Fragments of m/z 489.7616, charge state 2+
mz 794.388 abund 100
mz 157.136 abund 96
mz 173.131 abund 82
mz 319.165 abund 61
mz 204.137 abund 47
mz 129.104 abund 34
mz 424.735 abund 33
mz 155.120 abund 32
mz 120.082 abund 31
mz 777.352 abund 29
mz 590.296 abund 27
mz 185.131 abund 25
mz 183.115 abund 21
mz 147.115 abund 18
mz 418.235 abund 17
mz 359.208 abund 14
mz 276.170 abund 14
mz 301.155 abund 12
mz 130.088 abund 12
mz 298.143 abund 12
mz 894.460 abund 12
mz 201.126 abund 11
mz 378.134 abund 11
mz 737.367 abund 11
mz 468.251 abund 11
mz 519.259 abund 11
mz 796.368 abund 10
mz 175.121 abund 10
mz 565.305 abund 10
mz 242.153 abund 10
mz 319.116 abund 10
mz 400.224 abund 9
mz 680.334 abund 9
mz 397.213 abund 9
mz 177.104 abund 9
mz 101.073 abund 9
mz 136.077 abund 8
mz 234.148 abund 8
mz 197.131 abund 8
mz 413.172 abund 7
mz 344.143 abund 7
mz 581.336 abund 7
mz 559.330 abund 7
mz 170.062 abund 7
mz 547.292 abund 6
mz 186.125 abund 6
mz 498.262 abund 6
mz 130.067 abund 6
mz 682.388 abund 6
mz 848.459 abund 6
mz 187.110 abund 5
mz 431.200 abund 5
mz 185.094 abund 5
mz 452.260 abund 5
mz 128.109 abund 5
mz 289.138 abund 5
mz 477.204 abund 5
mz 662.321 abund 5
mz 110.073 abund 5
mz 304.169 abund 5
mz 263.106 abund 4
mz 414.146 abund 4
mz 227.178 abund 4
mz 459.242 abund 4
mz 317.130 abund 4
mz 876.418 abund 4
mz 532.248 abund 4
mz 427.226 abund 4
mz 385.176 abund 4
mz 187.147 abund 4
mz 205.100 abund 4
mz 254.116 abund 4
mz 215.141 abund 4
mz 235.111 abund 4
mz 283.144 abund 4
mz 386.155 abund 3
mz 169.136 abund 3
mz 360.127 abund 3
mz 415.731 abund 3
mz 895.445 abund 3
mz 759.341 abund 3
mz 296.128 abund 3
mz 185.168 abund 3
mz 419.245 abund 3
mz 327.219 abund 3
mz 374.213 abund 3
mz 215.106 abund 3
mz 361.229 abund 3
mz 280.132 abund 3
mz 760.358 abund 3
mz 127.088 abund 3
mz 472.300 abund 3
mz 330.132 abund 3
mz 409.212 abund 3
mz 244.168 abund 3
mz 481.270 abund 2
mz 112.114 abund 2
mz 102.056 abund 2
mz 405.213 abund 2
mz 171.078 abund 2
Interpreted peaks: 175.121 = y1+, 276.170 = y2+, 405.213 = y3+, 519.259 = y4+, 590.296 = y5+, 737.367 = y6+, 794.388 = y7+, 185.131 = b2+, 242.153 = b3+, 157.136 = a2+, 102.056 = imm(E), 120.082 = imm(F)
Suggested sequence: AIGFANETR, 0.99
Elemental formula: C42H67N13O14; Calculated monoisotopic mass: 977.4930 Da; Precursor mass error: +15.9 ppm; Intensity explained: 29%; Backbone bonds with an ion: 7 of 8; Specificity: one end was not made by the enzyme; Order not shown by the fragments: A1-I2

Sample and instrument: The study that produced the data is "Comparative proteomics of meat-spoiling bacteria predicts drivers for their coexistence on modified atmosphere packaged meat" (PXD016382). Sample conditions: material: bacterial cells; medium: meat simulation medium; time: exponential growth phase. Proteins were cut into peptides with trypsin. Fragment spectra were generated by HCD and measured on Q Exactive HF-X.